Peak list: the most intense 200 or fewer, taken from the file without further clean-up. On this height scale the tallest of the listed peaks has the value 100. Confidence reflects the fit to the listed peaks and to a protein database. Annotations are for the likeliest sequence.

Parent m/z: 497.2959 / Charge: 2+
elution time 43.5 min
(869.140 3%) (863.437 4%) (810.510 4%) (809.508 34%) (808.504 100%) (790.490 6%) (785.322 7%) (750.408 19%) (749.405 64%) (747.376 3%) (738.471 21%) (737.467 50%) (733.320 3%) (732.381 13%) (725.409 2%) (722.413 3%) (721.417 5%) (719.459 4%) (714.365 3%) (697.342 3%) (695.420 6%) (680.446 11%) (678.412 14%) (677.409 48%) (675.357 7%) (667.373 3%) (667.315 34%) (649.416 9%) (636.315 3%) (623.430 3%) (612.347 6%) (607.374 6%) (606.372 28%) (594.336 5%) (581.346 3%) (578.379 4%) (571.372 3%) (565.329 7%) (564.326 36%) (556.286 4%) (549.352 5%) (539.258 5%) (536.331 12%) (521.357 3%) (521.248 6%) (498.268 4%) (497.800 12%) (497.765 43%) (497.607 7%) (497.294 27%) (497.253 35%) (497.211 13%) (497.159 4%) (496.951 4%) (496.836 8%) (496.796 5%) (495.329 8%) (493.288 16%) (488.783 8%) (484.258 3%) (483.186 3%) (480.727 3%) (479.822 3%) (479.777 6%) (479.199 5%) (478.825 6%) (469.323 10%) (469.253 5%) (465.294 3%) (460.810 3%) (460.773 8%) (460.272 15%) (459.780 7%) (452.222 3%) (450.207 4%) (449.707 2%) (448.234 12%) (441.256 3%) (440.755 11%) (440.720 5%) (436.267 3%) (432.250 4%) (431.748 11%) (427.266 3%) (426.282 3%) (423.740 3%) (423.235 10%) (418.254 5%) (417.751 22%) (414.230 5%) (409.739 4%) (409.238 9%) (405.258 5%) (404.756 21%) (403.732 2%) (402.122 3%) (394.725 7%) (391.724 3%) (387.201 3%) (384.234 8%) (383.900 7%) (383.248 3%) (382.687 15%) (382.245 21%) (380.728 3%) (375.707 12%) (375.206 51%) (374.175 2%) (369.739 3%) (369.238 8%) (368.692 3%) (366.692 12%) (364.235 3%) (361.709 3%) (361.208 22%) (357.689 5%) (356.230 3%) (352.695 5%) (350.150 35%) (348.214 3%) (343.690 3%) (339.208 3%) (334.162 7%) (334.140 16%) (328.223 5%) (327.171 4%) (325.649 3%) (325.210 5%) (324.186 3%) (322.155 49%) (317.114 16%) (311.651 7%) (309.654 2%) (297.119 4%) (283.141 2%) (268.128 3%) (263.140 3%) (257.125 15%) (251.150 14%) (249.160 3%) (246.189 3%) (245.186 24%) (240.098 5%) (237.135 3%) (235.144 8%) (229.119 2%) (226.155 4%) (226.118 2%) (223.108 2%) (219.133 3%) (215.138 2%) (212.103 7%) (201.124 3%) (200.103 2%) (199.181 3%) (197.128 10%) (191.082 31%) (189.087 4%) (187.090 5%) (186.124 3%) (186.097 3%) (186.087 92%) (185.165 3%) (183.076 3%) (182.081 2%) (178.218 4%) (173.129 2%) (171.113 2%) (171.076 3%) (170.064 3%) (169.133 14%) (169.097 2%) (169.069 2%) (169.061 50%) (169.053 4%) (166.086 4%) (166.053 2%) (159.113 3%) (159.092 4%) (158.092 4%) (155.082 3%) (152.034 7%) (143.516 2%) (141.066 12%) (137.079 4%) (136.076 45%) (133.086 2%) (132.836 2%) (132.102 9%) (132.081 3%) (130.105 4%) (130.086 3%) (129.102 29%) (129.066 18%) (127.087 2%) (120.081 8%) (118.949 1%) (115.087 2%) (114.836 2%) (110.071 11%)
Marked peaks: y1 +I (132.102); y2 +I (245.186); y3 +H (382.245); y4 +L (495.329); y5 +K (623.430); y6 +G (680.446); y7 +G (737.467); y7++ (369.238); y8 +A (808.504); y8++ (404.756); b2 +GQ (186.087); b3 +A (257.125); b7 (612.347); b8 +H (749.405); b8++ (375.206); b9++ +I (431.748); y3-H2O (364.235); y9-NH3++ (460.272); b2-NH3 (169.061); b3-NH3 (240.098); b4-NH3 (297.119); b7-H2O (594.336); b8-NH3 (732.381); b8-NH3++ (366.692); b9-NH3++ (423.235); a2 (158.092); p-NH3++ (488.783); p++ (497.294); int AG (129.066); int GK (186.124); int QA (200.103); int LH (251.150); int GGKL (356.230); int GKLH (436.267); immonium H (110.071); b2 iso1 (187.090); y2 iso1 (246.189); y7++ iso1 (369.739); b8++ iso1 (375.707); y3 iso1 (383.248); y8++ iso1 (405.258); b9-NH3++ iso1 (423.740); b9++ iso1 (432.250); y9-NH3++ iso1 (460.773); p++ iso1 (497.800); y7 iso1 (738.471); b8 iso1 (750.408); y8 iso1 (809.508); y8 iso2 (810.510)
Interpretation: GQAGGKLHII, probability 99%
Modifications: none
Error: +0.5 ppm
Intensity explained: 43%
Bond coverage: 8 of 9
From protein: Clathrin heavy chain 1 (CLTC, Q00610)
Position in protein: 222-231
Protein's organism: Homo sapiens
Measured neutral mass: 992.577 Da
Residues whose order the peaks leave open: G1-Q2

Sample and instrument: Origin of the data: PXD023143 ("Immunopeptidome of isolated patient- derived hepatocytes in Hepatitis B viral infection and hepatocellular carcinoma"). Organism: Homo sapiens. No protease step here; the peptides were measured undigested. Acquired on Orbitrap Fusion Lumos with HCD.